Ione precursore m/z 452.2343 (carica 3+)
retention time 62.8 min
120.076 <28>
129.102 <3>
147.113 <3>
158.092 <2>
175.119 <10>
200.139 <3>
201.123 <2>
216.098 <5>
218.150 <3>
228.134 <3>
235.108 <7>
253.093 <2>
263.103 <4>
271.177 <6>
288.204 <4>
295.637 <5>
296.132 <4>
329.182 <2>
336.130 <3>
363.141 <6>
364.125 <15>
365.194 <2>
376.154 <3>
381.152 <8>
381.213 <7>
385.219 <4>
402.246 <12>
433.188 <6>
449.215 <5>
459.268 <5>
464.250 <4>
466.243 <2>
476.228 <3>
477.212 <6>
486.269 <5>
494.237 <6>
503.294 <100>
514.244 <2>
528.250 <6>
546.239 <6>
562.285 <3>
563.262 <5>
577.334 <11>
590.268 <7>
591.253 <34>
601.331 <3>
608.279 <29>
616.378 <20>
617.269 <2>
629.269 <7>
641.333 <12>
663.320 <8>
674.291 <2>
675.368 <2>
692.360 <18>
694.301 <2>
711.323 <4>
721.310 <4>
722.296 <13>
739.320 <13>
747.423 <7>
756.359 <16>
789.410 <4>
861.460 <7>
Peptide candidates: {"QDHINMITNLR": "confident"}
Formula: C56H95N19O18S | Theoretical neutral mass: 1353.6823 Da | Intensity explained: 65% | Bonds covered: 8 of 10 | Observed mass: 1353.681 Da | Order taken from the database: Q1-H3
Explained peaks: 503.294 [y4] | 591.253 [b5-NH3] | 608.279 [b5] | 616.378 [y5] | 364.125 [b3-NH3] | 722.296 [b6-NH3] | 739.320 [b6] | 402.246 [y3] | 175.119 [y1] | 381.152 [b3] | 861.460 [y7] | 590.268 [b5-H2O] | 747.423 [y6] | 271.177 [y2-NH3] | 363.141 [b3-H2O] | 477.212 [b4-NH3] | 494.237 [b4] | 295.637 [b5-H2O(2+)] | 486.269 [y4-NH3] | 216.098 [a2] | 296.132 [b5-NH3(2+)] | 288.204 [y2] | 711.323 [a6] | 721.310 [b6-H2O] | 385.219 [y3-NH3] | 228.134 [IN internal] | 200.139 [IN-CO internal] | 476.228 [b4-H2O] | 365.194 [HIN internal] | 253.093 [DH internal] | 158.092 [y1-NH3] | 329.182 [ITN internal] | 466.243 [a4]

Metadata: Conditions of this sample: organism: Cuerna striata; material: spermatostyles (pooled from several males); extract: SDS-PAGE gel slice, in-gel tryptic digest; fraction: gel slice 3. The digesting enzyme was trypsin. The experiment used Orbitrap Fusion Lumos as its mass spectrometer.